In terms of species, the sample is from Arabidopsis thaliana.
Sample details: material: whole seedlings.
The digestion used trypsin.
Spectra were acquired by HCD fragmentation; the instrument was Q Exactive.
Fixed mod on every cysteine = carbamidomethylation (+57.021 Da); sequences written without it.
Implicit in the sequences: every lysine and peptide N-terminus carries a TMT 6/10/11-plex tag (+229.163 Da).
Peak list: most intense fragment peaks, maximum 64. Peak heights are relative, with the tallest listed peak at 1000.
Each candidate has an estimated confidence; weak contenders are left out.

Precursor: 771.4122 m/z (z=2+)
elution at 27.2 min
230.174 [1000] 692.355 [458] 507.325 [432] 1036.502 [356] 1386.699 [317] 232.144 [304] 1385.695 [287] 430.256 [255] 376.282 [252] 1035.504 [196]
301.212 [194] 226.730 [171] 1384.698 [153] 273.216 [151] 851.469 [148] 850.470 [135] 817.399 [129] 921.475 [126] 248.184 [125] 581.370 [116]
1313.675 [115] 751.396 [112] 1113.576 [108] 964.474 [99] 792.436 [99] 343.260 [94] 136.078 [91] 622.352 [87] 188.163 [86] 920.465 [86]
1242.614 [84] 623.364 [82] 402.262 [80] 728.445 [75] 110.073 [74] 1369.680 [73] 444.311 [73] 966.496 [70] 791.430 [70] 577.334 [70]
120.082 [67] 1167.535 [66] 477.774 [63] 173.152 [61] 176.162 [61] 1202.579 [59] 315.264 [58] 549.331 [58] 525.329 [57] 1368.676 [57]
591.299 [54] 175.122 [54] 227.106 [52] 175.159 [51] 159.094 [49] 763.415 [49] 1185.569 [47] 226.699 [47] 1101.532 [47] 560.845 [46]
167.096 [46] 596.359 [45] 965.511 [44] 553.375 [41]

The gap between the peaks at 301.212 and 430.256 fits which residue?
For a gap of 129.044, the match is glutamate (E), with residue mass 129.043.

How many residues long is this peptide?
Peptide length = 9 residues.

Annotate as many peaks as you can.
  120.08 imm(F)
  230.17 cleaved tag
  273.22 a1
  301.21 b1
  376.28 y1
  402.26 a2
  430.26 b2
  507.33 y2
  549.33 a3
  577.33 b3
  622.35 y3
  692.36 b4
  751.40 y4
  791.43 b5
  850.47 y5
  851.47 y5 13C
  920.47 b6
  965.51 y6
  1035.50 b7

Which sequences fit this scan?
AEFDVEDMK - 99%

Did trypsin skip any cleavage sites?
It has none.

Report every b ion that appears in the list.
b1, b2, b3, b4, b5, b6 and b7.